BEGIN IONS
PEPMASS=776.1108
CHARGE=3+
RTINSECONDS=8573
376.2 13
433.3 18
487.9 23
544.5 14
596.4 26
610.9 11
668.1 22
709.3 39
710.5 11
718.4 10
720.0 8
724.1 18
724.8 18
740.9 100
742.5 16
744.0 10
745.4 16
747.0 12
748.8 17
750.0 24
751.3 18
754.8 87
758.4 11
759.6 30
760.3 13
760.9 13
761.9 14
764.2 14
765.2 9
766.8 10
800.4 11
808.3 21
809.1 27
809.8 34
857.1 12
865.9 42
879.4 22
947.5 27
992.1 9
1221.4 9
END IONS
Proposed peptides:
1) (+229.16)-DHPAVAATLN(+0.98)NLAVLYGK(+229.16) (leaning)
2) (+229.16)-DHPAVAATLNN(+0.98)LAVLYGK(+229.16) (doubtful)
Positional isomers that this scan does not fully resolve.
Neutral mass: 2325.311 Da
Ions assigned (first sequence): y1 = 376.2; y2 = 433.3; y3 = 596.4; b10^2+ = 610.9; y10^2+ or b11^2+ = 668.1; y4 = 709.3; y4 isotope = 710.5; y11^2+ = 718.4; b12^2+ = 724.8; b13^2+ = 759.6; b14-H2O^2+ = 800.4; y5 = 808.3; b14^2+ = 809.8; b15^2+ = 865.9; y6 = 879.4; b16^2+ = 947.5; y9 = 1221.4

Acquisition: Taxon: Homo sapiens. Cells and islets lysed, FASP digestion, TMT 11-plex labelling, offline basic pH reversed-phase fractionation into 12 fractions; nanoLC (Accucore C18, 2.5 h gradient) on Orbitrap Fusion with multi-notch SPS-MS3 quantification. The sample: run type: fraction series; material: hiPSC-derived pancreatic endocrine cells and adult pancreatic islets (mixed in TMT pool); extract: basic pH reversed-phase peptide fraction. Proteolysis: trypsin. Recorded with CID fragmentation (instrument: Orbitrap Fusion). The fragment scans are low resolution (about ±0.5 m/z).